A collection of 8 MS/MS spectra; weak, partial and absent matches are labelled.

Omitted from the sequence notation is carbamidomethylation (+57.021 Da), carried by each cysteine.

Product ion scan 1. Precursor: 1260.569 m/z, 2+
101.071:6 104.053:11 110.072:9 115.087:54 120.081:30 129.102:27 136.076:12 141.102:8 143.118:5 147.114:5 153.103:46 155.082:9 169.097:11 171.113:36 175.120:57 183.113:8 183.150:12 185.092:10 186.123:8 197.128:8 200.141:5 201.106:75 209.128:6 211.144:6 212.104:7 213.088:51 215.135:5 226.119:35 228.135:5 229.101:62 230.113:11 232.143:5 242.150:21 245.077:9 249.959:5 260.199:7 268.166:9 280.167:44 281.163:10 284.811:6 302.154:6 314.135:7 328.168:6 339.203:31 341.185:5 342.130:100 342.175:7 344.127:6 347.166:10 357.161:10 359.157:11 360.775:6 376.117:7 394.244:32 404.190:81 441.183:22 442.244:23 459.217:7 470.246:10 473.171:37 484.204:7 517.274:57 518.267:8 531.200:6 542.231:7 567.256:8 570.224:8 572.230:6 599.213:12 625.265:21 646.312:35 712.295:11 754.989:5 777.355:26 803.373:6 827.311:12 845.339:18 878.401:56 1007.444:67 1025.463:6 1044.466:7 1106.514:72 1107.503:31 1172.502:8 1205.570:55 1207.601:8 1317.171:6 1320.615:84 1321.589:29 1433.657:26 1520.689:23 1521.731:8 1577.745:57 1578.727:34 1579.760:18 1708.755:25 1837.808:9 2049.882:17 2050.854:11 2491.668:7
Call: LGAPMPDEMGSIDVVETMEIGGDR selected as M+1 (confidence 0.99)
Assigned peaks: {"175.120": "y1", "347.166": "y3", "404.190": "y4", "517.274": "y5", "646.312": "y6", "777.355": "y7", "878.401": "y8", "1007.444": "y9", "1106.514": "y10", "1205.570": "y11", "1320.615": "y12", "1577.745": "y15", "1708.755": "y16", "1837.808": "y17", "2049.882": "y19", "1025.463": "y19++", "171.113": "b2", "242.150": "b3", "339.203": "b4", "470.246": "b5", "153.103": "b2-H2O", "143.118": "a2", "141.102": "internal-AP-CO", "169.097": "internal-AP", "185.092": "internal-PD-CO", "201.106": "internal-PM-CO", "213.088": "internal-PD", "226.119": "internal-GAP", "228.135": "internal-IGG", "229.101": "internal-PM", "245.077": "internal-DE", "342.130": "internal-PDE", "344.127": "internal-MPD", "357.161": "internal-GAPM", "376.117": "internal-DEM", "441.183": "internal-PMPD", "473.171": "internal-MPDE", "570.224": "internal-PMPDE", "104.053": "M immonium"}

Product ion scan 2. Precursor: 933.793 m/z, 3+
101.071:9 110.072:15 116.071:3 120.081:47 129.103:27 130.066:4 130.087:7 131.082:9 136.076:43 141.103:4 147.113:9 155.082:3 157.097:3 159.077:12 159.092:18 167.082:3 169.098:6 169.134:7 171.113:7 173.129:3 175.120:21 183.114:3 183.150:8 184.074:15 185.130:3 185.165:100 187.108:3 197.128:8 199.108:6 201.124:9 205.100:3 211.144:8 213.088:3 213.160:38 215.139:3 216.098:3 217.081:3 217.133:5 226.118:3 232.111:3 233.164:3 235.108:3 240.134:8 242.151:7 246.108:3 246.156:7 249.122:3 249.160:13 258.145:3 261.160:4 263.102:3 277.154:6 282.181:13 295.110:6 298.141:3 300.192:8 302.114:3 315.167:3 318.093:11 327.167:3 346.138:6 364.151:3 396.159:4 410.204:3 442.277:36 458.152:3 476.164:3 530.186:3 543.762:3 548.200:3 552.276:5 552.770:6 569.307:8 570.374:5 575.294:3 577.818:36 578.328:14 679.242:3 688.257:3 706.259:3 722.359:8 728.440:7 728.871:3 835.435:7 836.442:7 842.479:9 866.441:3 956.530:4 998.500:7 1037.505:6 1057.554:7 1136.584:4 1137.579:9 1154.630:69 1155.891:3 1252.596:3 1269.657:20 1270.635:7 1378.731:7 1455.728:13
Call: IVSASDDFTMYLWDPTNNGTKPVAR selected as M+1 (confidence 0.99)
Assigned peaks: {"175.120": "y1", "246.156": "y2", "442.277": "y4", "570.374": "y5", "728.440": "y7", "842.479": "y8", "956.530": "y9", "1154.630": "y11", "577.818": "y11++", "1269.657": "y12", "1455.728": "y13", "866.441": "y15++", "213.160": "b2", "300.192": "b3", "569.307": "y11-NH3++", "282.181": "b3-H2O", "185.165": "a2", "131.082": "internal-SA-CO", "159.077": "internal-SA", "169.098": "internal-VS-H2O", "169.134": "internal-PV-CO", "171.113": "internal-VA", "187.108": "internal-VS", "197.128": "internal-PV", "199.108": "internal-PT", "213.088": "internal-DP", "216.098": "internal-TN", "235.108": "internal-DF-CO", "240.134": "internal-VSA-H2O", "246.108": "internal-SAS", "249.122": "internal-FT", "249.160": "internal-YL-CO", "258.145": "internal-VSA", "263.102": "internal-DF", "277.154": "internal-YL", "295.110": "internal-MY", "302.114": "internal-WD", "318.093": "internal-SDD", "346.138": "internal-DFT-H2O", "364.151": "internal-DFT", "396.159": "internal-TMY", "120.081": "F immonium", "136.076": "Y immonium", "159.092": "W immonium"}

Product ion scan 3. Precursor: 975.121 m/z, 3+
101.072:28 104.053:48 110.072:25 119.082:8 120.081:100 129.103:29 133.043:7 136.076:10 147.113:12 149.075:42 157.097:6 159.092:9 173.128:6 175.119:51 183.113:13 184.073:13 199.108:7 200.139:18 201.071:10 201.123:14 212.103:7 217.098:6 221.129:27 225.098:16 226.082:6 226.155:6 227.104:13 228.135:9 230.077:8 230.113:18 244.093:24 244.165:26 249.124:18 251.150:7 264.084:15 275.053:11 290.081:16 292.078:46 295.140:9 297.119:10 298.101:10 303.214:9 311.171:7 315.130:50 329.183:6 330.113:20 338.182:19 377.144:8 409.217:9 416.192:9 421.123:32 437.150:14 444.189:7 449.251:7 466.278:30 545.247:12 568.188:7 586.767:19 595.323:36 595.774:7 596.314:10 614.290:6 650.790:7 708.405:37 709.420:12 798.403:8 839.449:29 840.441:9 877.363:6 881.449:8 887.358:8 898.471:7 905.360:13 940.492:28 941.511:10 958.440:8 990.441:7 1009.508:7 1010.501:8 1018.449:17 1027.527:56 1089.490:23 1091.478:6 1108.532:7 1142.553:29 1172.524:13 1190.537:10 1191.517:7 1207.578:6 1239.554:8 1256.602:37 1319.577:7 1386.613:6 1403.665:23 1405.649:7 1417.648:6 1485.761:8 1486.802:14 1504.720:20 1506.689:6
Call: MCEFLSHLATQ(deam)VTFNDSTMIEYKR selected as M+1 (confidence 0.70); else MCEFLSHLATQVTFNDSTMIEYKR selected as M+2 (confidence 0.20)
Assigned peaks (first sequence): {"175.119": "y1", "303.214": "y2", "466.278": "y3", "595.323": "y4", "708.405": "y5", "839.449": "y6", "940.492": "y7", "1027.527": "y8", "1142.553": "y9", "1256.602": "y10", "1403.665": "y11", "1504.720": "y12", "1009.508": "y17++", "292.078": "b2", "421.123": "b3", "568.188": "b4", "905.360": "b7", "1018.449": "b8", "1089.490": "b9", "545.247": "b9++", "1190.537": "b10", "595.774": "b10++", "1319.577": "b11", "449.251": "y3-NH3", "1010.501": "y8-NH3", "887.358": "b7-H2O", "1172.524": "b10-H2O", "586.767": "b10-H2O++", "264.084": "a2", "173.128": "internal-LS-CO", "183.113": "internal-LS-H2O", "201.123": "internal-LS", "221.129": "internal-TF-CO", "225.098": "internal-SH", "230.077": "internal-ND", "249.124": "internal-TF", "251.150": "internal-HL", "290.081": "internal-CE", "338.182": "internal-LSH", "377.144": "internal-FND", "409.217": "internal-SHLA", "437.150": "internal-CEF", "104.053": "M immonium", "110.072": "H immonium", "120.081": "F immonium", "133.043": "C(cam) immonium", "136.076": "Y immonium"}

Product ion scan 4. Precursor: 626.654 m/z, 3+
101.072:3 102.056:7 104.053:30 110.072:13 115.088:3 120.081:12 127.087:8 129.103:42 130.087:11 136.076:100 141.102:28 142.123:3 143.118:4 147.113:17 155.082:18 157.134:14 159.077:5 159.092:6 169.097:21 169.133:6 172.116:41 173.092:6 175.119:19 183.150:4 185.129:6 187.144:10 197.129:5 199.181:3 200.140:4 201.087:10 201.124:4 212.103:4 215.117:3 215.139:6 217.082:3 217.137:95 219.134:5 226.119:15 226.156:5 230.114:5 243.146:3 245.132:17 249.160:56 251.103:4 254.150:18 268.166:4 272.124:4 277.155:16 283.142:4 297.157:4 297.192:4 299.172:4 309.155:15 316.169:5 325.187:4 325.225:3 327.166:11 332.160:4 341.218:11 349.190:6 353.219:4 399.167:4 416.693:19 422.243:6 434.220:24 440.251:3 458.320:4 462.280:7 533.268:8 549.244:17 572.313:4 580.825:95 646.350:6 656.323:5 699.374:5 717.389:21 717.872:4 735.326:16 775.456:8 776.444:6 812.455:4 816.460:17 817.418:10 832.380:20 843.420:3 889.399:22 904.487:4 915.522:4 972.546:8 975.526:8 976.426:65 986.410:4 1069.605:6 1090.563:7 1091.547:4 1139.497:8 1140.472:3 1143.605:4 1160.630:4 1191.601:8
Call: MLAEASDPAYLEEIR(me)R (confidence 0.25); else MLAEASDPAYLE(me)EIRR (confidence 0.05); else MLAEASDPAYLEE(me)IRR (confidence 0.05)
Assigned peaks (first sequence): {"175.119": "y1", "458.320": "y3", "580.825": "y9++", "817.418": "y14++", "245.132": "b2", "316.169": "b3", "699.374": "y5-NH3", "812.455": "y6-NH3", "975.526": "y7-NH3", "572.313": "y9-NH3++", "843.420": "b15-H2O++", "217.137": "a2", "272.124": "internal-AEA", "332.160": "internal-PAY", "102.056": "E immonium", "104.053": "M immonium", "136.076": "Y immonium"}

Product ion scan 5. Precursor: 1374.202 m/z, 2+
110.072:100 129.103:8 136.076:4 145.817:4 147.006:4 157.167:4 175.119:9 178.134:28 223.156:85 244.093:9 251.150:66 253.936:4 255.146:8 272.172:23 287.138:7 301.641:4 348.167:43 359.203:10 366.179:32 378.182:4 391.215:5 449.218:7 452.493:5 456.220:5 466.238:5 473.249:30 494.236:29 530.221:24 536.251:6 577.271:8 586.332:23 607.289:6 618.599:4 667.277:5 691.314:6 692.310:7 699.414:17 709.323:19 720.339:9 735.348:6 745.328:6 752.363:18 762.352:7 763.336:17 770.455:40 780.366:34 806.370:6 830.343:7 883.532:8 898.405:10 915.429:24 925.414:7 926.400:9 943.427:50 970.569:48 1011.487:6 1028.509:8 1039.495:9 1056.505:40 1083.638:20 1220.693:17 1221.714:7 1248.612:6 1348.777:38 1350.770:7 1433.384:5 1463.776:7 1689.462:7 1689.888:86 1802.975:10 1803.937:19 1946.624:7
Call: HIDQTNAYLPEDQHISIALINSPR selected as M+2 (confidence 0.99)
Assigned peaks: {"175.119": "y1", "272.172": "y2", "359.203": "y3", "473.249": "y4", "586.332": "y5", "699.414": "y6", "770.455": "y7", "883.532": "y8", "970.569": "y9", "1083.638": "y10", "1220.693": "y11", "1348.777": "y12", "1463.776": "y13", "1689.888": "y15", "1802.975": "y16", "251.150": "b2", "366.179": "b3", "494.236": "b4", "709.323": "b6", "780.366": "b7", "943.427": "b8", "1056.505": "b9", "763.336": "b13++", "255.146": "y2-NH3", "456.220": "y4-NH3", "348.167": "b3-H2O", "577.271": "b5-H2O", "691.314": "b6-H2O", "692.310": "b6-NH3", "762.352": "b7-H2O", "925.414": "b8-H2O", "926.400": "b8-NH3", "1039.495": "b9-NH3", "223.156": "a2", "466.238": "a4", "752.363": "a7", "915.429": "a8", "1028.509": "a9", "244.093": "internal-DQ", "110.072": "H immonium", "136.076": "Y immonium"}

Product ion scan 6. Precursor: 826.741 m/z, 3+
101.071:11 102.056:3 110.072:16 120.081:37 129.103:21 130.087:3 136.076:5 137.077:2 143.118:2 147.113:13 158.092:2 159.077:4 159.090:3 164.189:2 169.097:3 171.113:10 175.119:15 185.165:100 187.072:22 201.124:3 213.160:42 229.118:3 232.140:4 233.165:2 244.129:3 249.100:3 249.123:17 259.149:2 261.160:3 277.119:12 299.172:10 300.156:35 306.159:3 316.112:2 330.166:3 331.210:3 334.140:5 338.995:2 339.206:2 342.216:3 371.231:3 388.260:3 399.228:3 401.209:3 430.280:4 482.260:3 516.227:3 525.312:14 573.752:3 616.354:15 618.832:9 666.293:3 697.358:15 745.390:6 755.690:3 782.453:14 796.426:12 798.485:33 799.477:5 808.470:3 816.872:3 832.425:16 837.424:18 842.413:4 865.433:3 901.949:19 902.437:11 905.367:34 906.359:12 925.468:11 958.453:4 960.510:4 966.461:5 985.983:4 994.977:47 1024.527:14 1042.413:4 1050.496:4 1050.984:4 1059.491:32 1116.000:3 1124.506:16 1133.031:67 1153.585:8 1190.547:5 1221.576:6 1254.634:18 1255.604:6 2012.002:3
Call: VIFEGEEGQRENEKSEWVVGR selected as M+1 (confidence 0.99)
Assigned peaks: {"175.119": "y1", "232.140": "y2", "331.210": "y3", "430.280": "y4", "616.354": "y5", "745.390": "y6", "832.425": "y7", "960.510": "y8", "837.424": "y14++", "901.949": "y15++", "966.461": "y16++", "994.977": "y17++", "1059.491": "y18++", "1133.031": "y19++", "755.690": "y19+++", "213.160": "b2", "158.092": "y1-NH3", "985.983": "y17-H2O++", "1050.496": "y18-H2O++", "1050.984": "y18-NH3++", "1124.506": "y19-NH3++", "342.216": "b3-H2O", "185.165": "a2", "159.077": "internal-EG-CO", "187.072": "internal-EG", "233.165": "internal-IF-CO", "249.123": "internal-FE-CO", "261.160": "internal-IF", "277.119": "internal-FE", "316.112": "internal-EGE", "334.140": "internal-FEG", "101.071": "Q immonium", "102.056": "E immonium", "120.081": "F immonium", "159.090": "W immonium"}

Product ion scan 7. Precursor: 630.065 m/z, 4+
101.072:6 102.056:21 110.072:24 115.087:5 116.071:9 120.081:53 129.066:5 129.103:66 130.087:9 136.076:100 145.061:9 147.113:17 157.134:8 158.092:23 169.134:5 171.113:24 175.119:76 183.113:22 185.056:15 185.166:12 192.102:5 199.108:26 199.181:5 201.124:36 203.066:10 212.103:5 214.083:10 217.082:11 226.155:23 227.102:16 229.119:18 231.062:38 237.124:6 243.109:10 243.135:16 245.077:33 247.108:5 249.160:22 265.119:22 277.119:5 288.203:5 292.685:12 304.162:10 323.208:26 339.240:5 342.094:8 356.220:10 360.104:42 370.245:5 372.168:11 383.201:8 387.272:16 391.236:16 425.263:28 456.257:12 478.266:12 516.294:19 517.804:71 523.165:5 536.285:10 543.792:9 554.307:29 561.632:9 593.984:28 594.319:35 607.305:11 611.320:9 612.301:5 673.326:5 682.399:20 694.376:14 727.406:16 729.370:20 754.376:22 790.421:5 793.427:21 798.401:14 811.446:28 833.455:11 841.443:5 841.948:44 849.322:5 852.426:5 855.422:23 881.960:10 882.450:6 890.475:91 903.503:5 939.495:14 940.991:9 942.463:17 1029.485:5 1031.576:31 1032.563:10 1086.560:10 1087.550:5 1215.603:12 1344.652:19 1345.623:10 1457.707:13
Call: IDDEYTPPKIEEFQEKEHLR selected as M+1 (confidence 0.99)
Assigned peaks: {"175.119": "y1", "288.203": "y2", "425.263": "y3", "554.307": "y4", "682.399": "y5", "811.446": "y6", "939.495": "y7", "1086.560": "y8", "543.792": "y8++", "1215.603": "y9", "1344.652": "y10", "729.370": "y11++", "793.427": "y12++", "841.948": "y13++", "561.632": "y13+++", "890.475": "y14++", "593.984": "y14+++", "940.991": "y15++", "229.119": "b2", "158.092": "y1-NH3", "536.285": "y4-H2O", "881.960": "y14-NH3++", "201.124": "a2", "171.113": "internal-TP-CO", "199.108": "internal-TP", "203.066": "internal-DD-CO", "217.082": "internal-DE-CO", "226.155": "internal-PK", "231.062": "internal-DD", "237.124": "internal-YT-CO", "243.135": "internal-IE", "245.077": "internal-DE", "247.108": "internal-YT-H2O", "265.119": "internal-YT", "277.119": "internal-EF", "323.208": "internal-PPK", "339.240": "internal-PKI", "342.094": "internal-DDE-H2O", "360.104": "internal-DDE", "523.165": "internal-DDEY", "694.376": "internal-PPKIEE", "101.072": "Q immonium", "102.056": "E immonium", "110.072": "H immonium", "120.081": "F immonium", "136.076": "Y immonium", "594.319": "y14+++ M+1"}

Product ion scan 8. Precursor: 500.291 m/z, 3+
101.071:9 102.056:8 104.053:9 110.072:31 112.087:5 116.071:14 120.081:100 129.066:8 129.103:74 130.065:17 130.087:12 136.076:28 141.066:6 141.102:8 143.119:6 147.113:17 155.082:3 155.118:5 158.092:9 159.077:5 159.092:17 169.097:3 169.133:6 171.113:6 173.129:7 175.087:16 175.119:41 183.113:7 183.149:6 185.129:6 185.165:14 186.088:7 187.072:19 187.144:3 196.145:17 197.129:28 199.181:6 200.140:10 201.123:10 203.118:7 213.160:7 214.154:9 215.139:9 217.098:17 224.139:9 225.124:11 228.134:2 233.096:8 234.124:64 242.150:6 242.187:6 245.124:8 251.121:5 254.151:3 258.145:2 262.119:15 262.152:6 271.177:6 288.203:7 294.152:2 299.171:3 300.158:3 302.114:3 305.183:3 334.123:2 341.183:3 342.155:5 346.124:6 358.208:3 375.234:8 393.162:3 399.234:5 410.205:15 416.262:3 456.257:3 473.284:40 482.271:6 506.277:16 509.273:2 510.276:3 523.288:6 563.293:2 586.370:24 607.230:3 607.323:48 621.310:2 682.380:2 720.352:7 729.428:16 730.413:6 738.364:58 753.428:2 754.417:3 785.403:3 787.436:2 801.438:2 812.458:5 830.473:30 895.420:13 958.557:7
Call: QLGELKTE(me)LGQLR (confidence 0.90)
Assigned peaks: {"175.119": "y1", "288.203": "y2", "416.262": "y3", "473.284": "y4", "586.370": "y5", "729.428": "y6", "830.473": "y7", "242.150": "b2", "299.171": "b3", "158.092": "y1-NH3", "399.234": "y3-NH3", "456.257": "y4-NH3", "812.458": "y7-H2O", "224.139": "b2-H2O", "225.124": "b2-NH3", "410.205": "b4-H2O", "523.288": "b5-H2O", "101.071": "a1", "214.154": "a2", "271.177": "a3", "300.158": "internal-LGE", "102.056": "E immonium", "112.087": "R-NH3 immonium"}

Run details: Sample: Neurospora crassa. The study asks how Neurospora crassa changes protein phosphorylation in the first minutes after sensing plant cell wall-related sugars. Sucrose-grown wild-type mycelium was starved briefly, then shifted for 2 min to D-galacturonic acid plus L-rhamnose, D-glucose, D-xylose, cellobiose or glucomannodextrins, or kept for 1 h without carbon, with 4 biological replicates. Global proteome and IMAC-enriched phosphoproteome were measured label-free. The sample: strain: FGSC 2489; genotype: wild type; medium: Vogel's salts, pre-grown on 2% sucrose; treatment: D-galacturonic acid + L-rhamnose; dose: 1 mM each; time: 2 minute. The peptides result from digestion with trypsin. The experiment used Q Exactive as its mass spectrometer.